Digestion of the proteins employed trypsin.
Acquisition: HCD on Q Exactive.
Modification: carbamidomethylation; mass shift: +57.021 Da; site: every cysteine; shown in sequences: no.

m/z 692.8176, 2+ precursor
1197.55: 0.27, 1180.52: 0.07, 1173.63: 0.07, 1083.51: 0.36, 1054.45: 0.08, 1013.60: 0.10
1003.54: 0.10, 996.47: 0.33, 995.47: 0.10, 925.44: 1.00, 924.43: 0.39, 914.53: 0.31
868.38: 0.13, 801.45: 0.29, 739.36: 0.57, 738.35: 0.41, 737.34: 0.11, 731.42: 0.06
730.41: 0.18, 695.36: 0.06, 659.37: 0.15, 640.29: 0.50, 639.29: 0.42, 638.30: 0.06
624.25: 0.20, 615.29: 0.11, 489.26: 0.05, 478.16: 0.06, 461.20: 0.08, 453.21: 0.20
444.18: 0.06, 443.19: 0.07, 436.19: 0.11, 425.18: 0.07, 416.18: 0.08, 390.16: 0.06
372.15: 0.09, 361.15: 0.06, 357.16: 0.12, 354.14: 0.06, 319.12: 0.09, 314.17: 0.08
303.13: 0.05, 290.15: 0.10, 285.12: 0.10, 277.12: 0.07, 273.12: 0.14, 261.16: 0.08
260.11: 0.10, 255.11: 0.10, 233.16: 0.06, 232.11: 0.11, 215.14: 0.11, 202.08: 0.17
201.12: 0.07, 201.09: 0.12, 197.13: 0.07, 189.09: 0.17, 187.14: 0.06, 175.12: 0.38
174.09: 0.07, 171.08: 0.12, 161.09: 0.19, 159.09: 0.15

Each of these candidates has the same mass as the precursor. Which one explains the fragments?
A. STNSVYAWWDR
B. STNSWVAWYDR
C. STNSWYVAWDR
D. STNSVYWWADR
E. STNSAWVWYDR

Choice E (STNSAWVWYDR).

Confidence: firm, 99%
Marked peaks: y1 175.12; y2 290.15; y3 453.21; y4 639.29; y5 738.35; y6 924.43; y7 995.47; b2 189.09; b3 303.13; b4 390.16; b5 461.20; y2-NH3 273.12; y3-NH3 436.19; y10-H2O(2+) 640.29; b2-H2O 171.08; b3-H2O 285.12; b4-H2O 372.15; b5-H2O 443.19; a2 161.09; immonium W 159.09